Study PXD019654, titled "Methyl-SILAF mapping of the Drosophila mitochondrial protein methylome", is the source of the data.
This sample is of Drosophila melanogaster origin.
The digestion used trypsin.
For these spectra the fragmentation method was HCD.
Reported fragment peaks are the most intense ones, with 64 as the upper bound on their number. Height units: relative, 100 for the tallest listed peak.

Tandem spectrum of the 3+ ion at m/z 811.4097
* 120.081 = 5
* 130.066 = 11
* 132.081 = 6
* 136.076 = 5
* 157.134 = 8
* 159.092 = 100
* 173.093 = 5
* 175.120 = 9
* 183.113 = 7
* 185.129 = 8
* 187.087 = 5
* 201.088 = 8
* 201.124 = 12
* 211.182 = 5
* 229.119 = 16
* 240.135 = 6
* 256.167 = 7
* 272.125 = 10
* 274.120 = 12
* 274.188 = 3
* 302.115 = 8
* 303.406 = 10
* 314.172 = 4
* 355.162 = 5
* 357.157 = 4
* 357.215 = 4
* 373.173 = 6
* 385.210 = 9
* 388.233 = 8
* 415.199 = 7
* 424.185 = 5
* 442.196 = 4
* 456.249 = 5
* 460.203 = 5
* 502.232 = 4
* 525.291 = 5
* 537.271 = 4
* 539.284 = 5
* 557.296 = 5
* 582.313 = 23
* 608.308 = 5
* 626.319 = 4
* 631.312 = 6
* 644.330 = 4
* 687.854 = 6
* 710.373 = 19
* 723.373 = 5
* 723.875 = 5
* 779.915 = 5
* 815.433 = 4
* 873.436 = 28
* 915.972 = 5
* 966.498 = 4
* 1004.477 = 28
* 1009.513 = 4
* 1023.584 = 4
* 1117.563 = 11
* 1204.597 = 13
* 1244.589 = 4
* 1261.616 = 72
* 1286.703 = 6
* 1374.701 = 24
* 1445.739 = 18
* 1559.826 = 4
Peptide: IDWSTAEALAIGSLMYQGHNVR
Certainty: near certain
Competing matches: none
PTMs: none | Chemical formula: C107H166N30O33S | Calculated mass: 2431.1954 Da | Cleavages seen: 18 of 21 | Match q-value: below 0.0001 | Source protein: Probable 2-oxoadipate dehydrogenase complex component E1 homolog (Oadh, Q9VA02) | Protein positions: 570-591 | Protein's organism: Drosophila melanogaster | Order not shown by the fragments: I1-D2, T5-E7
Explained peaks: 175.120 y1+, 274.188 y2+, 388.233 y3+, 525.291 y4+, 582.313 y5+, 710.373 y6+, 873.436 y7+, 1004.477 y8+, 1117.563 y9+, 1204.597 y10+, 1261.616 y11+, 631.312 y11++, 1374.701 y12+, 687.854 y12++, 1445.739 y13+, 723.373 y13++, 779.915 y14++, 815.433 y15++, 1009.513 y19++, 229.119 b2+, 415.199 b3+, 502.232 b4+, 1244.589 y11-NH3+, 201.124 a2+, 157.134 AL-CO internal, 173.093 TA internal, 185.129 AL internal, 201.088 AE internal, 256.167 ALA internal, 272.125 AEA internal, 274.120 WS internal, 302.115 DW internal, 314.172 EAL internal, 373.173 TAEA internal, 385.210 AEAL internal, 136.076 immonium Y, 159.092 immonium W, 723.875 y13++ 13C